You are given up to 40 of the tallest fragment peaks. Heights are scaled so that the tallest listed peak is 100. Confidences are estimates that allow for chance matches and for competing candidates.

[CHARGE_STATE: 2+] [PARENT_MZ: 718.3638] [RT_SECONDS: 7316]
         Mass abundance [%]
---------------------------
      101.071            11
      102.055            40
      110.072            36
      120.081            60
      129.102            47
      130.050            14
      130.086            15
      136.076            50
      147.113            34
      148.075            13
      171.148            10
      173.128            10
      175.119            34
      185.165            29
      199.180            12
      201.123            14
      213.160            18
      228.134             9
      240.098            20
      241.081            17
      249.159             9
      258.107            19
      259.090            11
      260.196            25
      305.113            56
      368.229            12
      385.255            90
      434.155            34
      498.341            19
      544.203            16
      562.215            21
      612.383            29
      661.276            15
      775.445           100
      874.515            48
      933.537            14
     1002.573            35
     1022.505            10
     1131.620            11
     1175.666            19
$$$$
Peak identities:
  175.119 y1 +R
  385.255 y3 +PI
  498.341 y4 +I
  612.383 y5 +N
  775.445 y6 +Y
  874.515 y7 +V
  1002.573 y8 +Q
  1131.620 y9 +E
  305.113 b2 +(fo)-FE
  434.155 b3 +E
  562.215 b4 +Q
  661.276 b5 +V
  368.229 y3-NH3
  544.203 b4-H2O
  148.075 a1
  228.134 internal-QV
  240.098 internal-EQ-H2O
  241.081 internal-EE-H2O
  258.107 internal-EQ
  259.090 internal-EE
  101.071 immonium Q
  102.055 immonium E
  120.081 immonium F
  136.076 immonium Y
Ranking:
1. (fo)-FEEQVYNIPIR, 85%
2. anything else, 15%
Molecular formula: C66H98N16O20; Calculated mass: 1434.7143 Da; Taxon: Mus musculus; Observed mass: 1434.713 Da; Order taken from the database: F1-E2, P9-I10

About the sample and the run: Organism of origin: Mus musculus. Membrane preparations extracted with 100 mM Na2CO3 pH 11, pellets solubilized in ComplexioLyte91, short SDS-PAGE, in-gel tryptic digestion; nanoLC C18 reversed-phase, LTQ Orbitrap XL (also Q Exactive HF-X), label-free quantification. Sample details: genotype: wild type; material: intestine; extract: integral membrane fraction (carbonate-extracted); time: adult. Digest: trypsin.